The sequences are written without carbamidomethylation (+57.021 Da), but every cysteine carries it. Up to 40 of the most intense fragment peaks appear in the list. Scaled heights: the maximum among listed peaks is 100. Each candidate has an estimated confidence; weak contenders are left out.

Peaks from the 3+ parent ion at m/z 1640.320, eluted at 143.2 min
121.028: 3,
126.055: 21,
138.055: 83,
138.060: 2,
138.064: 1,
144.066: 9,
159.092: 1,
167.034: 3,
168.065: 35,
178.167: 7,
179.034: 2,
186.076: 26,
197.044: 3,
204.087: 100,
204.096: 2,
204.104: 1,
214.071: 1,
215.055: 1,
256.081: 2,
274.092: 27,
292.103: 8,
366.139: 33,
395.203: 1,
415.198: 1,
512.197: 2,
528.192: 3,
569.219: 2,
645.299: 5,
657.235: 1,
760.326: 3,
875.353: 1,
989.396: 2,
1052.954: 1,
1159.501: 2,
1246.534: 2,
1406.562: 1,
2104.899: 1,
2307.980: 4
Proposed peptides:
* LDWLGNCSGLNDDSYGYR with an N-glycan of about 2814 Da, composition not settled: strong
Neutral mass: 4917.938 Da
Assignments: 138.055 is oxonium HexNAc fragment, 144.066 is oxonium HexNAc fragment, 159.092 is Imm-W, 168.065 is oxonium HexNAc-2H2O, 186.076 is oxonium HexNAc-H2O, 204.087 is oxonium HexNAc, 274.092 is oxonium NeuAc-H2O, 292.103 is oxonium NeuAc, 366.139 is oxonium HexHexNAc, 395.203 is y3, 415.198 is b3, 528.192 is oxonium Hex2HexNAc, 645.299 is y5, 657.235 is oxonium HexHexNAcNeuAc, 760.326 is y6, 875.353 is y7, 989.396 is y8, 1052.954 is Y0^2, 1159.501 is y10, 1246.534 is y11, 1406.562 is y12, 2104.899 is Y0, 2307.980 is Y1

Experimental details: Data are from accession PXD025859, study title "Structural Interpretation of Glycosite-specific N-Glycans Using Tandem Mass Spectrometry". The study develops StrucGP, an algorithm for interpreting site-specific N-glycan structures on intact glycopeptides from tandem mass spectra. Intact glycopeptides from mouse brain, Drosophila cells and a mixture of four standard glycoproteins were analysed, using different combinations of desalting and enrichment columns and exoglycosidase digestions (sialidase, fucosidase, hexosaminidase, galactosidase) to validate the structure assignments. Experimental condition: organism: Mus musculus; material: brain; treatment: untreated; extract: C18 desalting, MAX then HILIC glycopeptide enrichment. enzyme=trypsin. The mass spectrometer used was Orbitrap Fusion Lumos, with HCD as the fragmentation method.